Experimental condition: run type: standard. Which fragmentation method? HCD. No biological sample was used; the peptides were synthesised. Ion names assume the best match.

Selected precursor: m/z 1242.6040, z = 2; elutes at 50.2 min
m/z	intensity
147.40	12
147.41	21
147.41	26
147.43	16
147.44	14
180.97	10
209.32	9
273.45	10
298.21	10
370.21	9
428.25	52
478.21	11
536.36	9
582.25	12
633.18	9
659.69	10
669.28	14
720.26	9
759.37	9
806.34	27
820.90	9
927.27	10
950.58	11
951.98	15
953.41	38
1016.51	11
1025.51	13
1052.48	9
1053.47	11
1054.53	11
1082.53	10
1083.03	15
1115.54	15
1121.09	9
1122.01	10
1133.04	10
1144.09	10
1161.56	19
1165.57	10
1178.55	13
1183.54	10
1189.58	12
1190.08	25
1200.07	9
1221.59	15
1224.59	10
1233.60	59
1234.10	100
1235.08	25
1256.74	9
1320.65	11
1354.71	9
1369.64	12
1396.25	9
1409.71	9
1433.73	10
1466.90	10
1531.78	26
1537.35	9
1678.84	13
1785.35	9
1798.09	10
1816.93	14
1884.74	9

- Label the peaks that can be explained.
  582.25 -> y7 | 669.28 -> y8 +S | 806.34 -> y9 +H | 953.41 -> y10 +F | 1052.48 -> y11 +V | 1165.57 -> y12 +L | 1369.64 -> y14 +GF | 1122.01 -> y22++ | 1178.55 -> y23++ +L | 428.25 -> b4 | 1115.54 -> b10 | 1531.78 -> b14 | 1678.84 -> b15 +F | 951.98 -> b17++ +HS | 1025.51 -> b18++ +F | 1082.53 -> b20++ +GG | 1161.56 -> b22++ +GT | 1190.08 -> b23++ +G | 1016.51 -> b18-H2O++ | 1233.60 -> parent-H2O++ | 1234.10 -> parent-NH3++ | 1083.03 -> b20++ 13C

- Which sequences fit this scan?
  KLADQC[Carbamidomethyl]TGLQGFLVFHSFGGGTGS
Certainty: almost certain, 99%

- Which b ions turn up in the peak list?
  b4, b10, b14, b15, b17, b18, b20, b22 and b23.

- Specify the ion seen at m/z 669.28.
  The ion observed at m/z 669.28 is y8. It represents the last 8 residues (SFGGGTGS), charge 1+.

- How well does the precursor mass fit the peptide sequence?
  m/z (calc) = 1242.6024; error = +1.2 ppm.